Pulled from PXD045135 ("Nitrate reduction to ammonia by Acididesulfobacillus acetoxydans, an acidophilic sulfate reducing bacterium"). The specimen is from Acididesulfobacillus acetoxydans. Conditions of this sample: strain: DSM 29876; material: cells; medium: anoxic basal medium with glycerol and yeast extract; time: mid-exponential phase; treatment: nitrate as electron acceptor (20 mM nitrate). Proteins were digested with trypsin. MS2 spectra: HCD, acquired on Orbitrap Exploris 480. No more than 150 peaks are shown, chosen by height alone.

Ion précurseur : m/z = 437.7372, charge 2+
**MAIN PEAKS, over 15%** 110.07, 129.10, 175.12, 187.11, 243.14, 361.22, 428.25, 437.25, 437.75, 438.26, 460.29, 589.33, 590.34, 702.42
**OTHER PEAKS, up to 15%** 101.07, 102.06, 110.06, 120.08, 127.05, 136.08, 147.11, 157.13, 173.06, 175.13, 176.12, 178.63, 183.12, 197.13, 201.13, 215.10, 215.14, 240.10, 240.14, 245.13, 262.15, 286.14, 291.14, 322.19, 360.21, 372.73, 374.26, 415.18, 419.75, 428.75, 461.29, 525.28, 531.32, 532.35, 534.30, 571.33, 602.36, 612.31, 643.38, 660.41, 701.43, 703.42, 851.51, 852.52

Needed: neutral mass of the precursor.
By the relation M = (m/z − 1.00728) × 2, M is 873.460 Da.

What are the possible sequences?
GDIEVVSR
Posterior probability: 99%

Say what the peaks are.
mz,ion
102.06,imm(E)
173.06,b2
175.12,y1
176.12,y1 isotope
187.11,int VS
215.14,int IE-CO
243.14,int IE
245.13,y2-NH3
262.15,y2
286.14,b3
361.22,y3
415.18,b4
460.29,y4
461.29,y4 isotope
571.33,y5-H2O
589.33,y5
590.34,y5 isotope
702.42,y6